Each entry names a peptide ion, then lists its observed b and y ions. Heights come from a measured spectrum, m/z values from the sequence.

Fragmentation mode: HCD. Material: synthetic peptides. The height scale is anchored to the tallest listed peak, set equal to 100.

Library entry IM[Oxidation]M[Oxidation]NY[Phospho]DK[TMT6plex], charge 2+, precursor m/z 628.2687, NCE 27
261.1267	43	b2
376.2757	21	y1
408.1621	12	b3
491.3027	27	y2
498.2090	66	y5(2+)
522.2051	6	b4
571.7267	100	y6(2+)
734.3323	19	y3
765.2347	6	b5
848.3752	34	y4
880.2617	4	b6
995.4106	57	y5

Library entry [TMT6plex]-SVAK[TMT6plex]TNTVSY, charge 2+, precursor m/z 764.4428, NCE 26
269.1132	2	y2
317.2022	5	b1
368.1816	1	y3
416.2707	5	b2
473.3103	4	b5(2+)
487.3078	4	b3
530.3318	9	b6(2+)
580.8556	39	b7(2+)
630.3898	100	b8(2+)
673.9058	65	b9(2+)
684.3199	1	y6
844.5657	3	b4
945.6133	1	b5
1041.5778	4	y7
1059.6562	1	b6
1112.6149	7	y8
1160.7040	2	b7
1211.6833	6	y9
1259.7723	2	b8

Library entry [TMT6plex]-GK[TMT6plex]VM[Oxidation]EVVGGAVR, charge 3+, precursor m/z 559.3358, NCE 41
175.1190	100	y1
274.1874	6	y2
287.1917	9	b1
322.7284	19	b2(2+)
329.2057	1	y7(2+)
345.2245	4	y3
372.2626	21	b3(2+)
402.2459	6	y4
445.7803	5	b4(2+)
459.2674	34	y5
510.3016	25	b5(2+)
558.3358	28	y6
559.8358	16	b6(2+)
609.3701	5	b7(2+)
637.8808	8	b8(2+)
644.4496	3	b2
657.4042	34	y7
666.3915	18	b9(2+)
701.9100	5	b10(2+)
786.4468	21	y8

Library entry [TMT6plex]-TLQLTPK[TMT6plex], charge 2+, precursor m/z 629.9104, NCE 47
331.2179	71	b1
376.2757	36	y1
444.3019	43	b2
473.3285	100	y2
572.3605	68	b3
574.3762	17	y3
685.4446	18	b4
687.4603	5	y4
786.4922	7	b5
815.5188	1	y5

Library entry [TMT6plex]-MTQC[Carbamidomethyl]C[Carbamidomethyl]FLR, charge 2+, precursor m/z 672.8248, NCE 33
175.1190	100	y1
288.2030	9	y2
361.2107	50	b1
435.2714	9	y3
462.2584	21	b2
590.3170	34	b3
595.3021	8	y4
750.3476	28	b4
755.3327	14	y5
883.3913	18	y6
910.3782	49	b5
984.4390	62	y7
1057.4467	50	b6
1170.5308	32	b7

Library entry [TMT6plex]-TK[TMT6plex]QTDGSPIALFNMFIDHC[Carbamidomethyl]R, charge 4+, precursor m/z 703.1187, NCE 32
175.1190	3	y1
236.6079	2	y3(2+)
335.1496	3	y2
344.7415	2	b2(2+)
424.1976	6	y6(2+)
472.2085	15	y3
489.7178	3	y7(2+)
516.8081	10	b5(2+)
545.3188	4	b6(2+)
546.7393	6	y8(2+)
587.2355	17	y4
588.8349	29	b7(2+)
620.2735	8	y9(2+)
637.3613	6	b8(2+)
676.8156	2	y10(2+)
693.9033	50	b9(2+)
700.3195	22	y5
729.4219	100	b10(2+)
785.9639	57	b11(2+)
847.3879	23	y6
859.4981	8	b12(2+)
916.5195	17	b13(2+)
978.4284	9	y7
1092.4713	13	y8
1239.5398	4	y9

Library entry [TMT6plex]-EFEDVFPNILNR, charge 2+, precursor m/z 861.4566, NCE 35
175.1190	32	y1
289.1619	7	y2
359.2128	56	b1
402.2459	11	y3
506.2812	21	b2
515.3300	5	y4
629.3729	3	y5
635.3238	24	b3
726.4257	38	y6
750.3508	100	b4
849.4192	56	b5
873.4941	25	y7
972.5625	71	y8
996.4876	77	b6
1087.5895	22	y9
1207.5833	17	b8
1216.6321	14	y10
1320.6674	9	b9
1363.7004	31	y11
1433.7513	6	b10
1547.7943	4	b11